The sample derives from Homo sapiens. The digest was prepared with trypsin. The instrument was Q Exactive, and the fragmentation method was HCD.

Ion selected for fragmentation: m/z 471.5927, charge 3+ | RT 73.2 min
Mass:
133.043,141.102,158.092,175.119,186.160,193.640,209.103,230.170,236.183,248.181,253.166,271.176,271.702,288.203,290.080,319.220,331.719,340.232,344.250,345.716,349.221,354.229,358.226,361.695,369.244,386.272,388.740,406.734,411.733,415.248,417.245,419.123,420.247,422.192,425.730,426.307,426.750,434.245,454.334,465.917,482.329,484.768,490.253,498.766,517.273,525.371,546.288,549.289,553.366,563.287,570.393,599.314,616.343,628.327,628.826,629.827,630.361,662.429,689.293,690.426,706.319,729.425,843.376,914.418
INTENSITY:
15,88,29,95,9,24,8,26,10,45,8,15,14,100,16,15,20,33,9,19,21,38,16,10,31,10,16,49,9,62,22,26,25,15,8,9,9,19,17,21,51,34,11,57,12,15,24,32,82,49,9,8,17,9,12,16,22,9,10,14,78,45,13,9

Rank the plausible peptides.
(+229.16)-RLAHC(+57.02)EELR
Confidence: 99%

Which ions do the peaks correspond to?
133.043 (immonium C(cam)); 158.092 (y1-NH3+); 175.119 (y1+); 193.640 (b1++); 209.103 (int(AH)); 230.170 (tag ion); 271.176 (y2-NH3+); 288.203 (y2+); 290.080 (int(C(+57.02)E)); 345.716 (b4-NH3++); 354.229 (b4++); 386.272 (b1+); 417.245 (y3+); 419.123 (int(C(+57.02)EE)); 422.192 (y6++); 425.730 (b5-NH3++); 434.245 (b5++); 465.917 (prec-NH3+++); 482.329 (b2-NH3+); 490.253 (b6-NH3++); 498.766 (b6++); 546.288 (y4+); 553.366 (b3-NH3+); 563.287 (b7++); 570.393 (b3+); 689.293 (y5-NH3+); 690.426 (b4-NH3+); 706.319 (y5+); 843.376 (y6+); 914.418 (y7+)